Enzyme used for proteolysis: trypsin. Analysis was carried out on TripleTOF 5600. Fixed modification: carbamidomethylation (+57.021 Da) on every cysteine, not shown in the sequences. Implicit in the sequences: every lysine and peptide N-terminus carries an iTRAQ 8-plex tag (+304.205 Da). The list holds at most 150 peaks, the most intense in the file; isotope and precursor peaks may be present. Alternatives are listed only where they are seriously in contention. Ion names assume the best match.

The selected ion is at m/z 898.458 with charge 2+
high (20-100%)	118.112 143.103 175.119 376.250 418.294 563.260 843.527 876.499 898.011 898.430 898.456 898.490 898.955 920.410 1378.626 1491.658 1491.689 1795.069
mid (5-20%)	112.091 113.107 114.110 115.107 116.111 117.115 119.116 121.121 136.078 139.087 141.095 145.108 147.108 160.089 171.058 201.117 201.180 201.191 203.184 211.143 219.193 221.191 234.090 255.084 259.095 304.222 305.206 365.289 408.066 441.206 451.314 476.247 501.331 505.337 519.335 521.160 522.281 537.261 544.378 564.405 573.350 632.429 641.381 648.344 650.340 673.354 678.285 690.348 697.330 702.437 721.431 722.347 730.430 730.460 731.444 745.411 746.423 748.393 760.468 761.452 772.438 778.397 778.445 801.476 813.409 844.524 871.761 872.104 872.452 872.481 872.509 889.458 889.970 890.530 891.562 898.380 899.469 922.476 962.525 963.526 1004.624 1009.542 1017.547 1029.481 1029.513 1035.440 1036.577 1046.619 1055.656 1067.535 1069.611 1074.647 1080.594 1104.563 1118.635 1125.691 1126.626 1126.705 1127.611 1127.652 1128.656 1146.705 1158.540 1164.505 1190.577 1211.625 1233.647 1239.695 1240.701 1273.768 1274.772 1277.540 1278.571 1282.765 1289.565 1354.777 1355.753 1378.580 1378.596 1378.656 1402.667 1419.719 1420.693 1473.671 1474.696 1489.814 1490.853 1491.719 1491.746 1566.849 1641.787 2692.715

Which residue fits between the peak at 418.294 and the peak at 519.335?
The distance between the peaks is 101.041, which fits the residue mass of threonine (T), 101.048.

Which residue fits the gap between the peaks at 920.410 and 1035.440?
The gap comes to 115.030. The residue that fits is aspartate (D), residue mass 115.027.

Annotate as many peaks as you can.
y(1) +R 175.119
y(4) +SWD 563.260
y(5) +D 678.285
y(7) +LE 920.410
y(8) +D 1035.440
y(10) +LE 1277.540
y(11) +T 1378.626
b(1) +L 418.294
b(2) +T 519.335
b(3) +L 632.429
b(5) +ED 876.499
b(7) +LE 1118.635
b(8) +D 1233.647
b(2)-H2O 501.331
prec-H2O²⁺ 889.458
prec²⁺ 898.456
reporter ion 113.107
reporter ion 114.110
reporter ion 115.107
reporter ion 116.111
reporter ion 117.115
reporter ion 118.112
reporter ion 119.116
reporter ion 121.121
prec²⁺ M+1 898.955

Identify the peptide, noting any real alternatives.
{"LTLEDLEDSWDR": "90%"}